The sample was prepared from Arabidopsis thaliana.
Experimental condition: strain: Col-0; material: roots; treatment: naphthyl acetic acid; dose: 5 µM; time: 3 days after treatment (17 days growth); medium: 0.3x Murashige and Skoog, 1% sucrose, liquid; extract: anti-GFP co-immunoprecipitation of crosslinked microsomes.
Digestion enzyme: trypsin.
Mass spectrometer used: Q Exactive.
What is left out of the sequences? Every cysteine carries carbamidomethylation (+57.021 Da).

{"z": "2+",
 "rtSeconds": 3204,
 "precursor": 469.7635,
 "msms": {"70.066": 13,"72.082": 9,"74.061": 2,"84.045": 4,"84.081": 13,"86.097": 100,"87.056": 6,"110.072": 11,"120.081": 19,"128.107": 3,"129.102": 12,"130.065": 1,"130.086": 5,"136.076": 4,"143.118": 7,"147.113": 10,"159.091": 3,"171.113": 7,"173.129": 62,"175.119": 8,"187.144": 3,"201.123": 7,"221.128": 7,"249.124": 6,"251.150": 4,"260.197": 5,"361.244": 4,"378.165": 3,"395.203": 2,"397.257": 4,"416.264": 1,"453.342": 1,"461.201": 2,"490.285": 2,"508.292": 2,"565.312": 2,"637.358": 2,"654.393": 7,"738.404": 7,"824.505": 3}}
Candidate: SITFETLK
ID confidence: secure
Could also be: n/a
Monoisotopic mass: 937.5120 Da
Explained intensity: 72%
Order not shown by the fragments: S1-I2
Fragment matches: {"imm T": 74.061, "imm E-H2O": 84.045, "imm K-NH3": 84.081, "imm L/I": 86.097, "imm F": 120.081, "y1-H2O": 129.102, "y1-NH3": 130.086, "y1": 147.113, "a2": 173.129, "b2": 201.123, "int(TF-CO)": 221.128, "int(TF)": 249.124, "y2": 260.197, "y3": 361.244, "int(TFE)": 378.165, "y4": 490.285, "y5": 637.358, "y6": 738.404}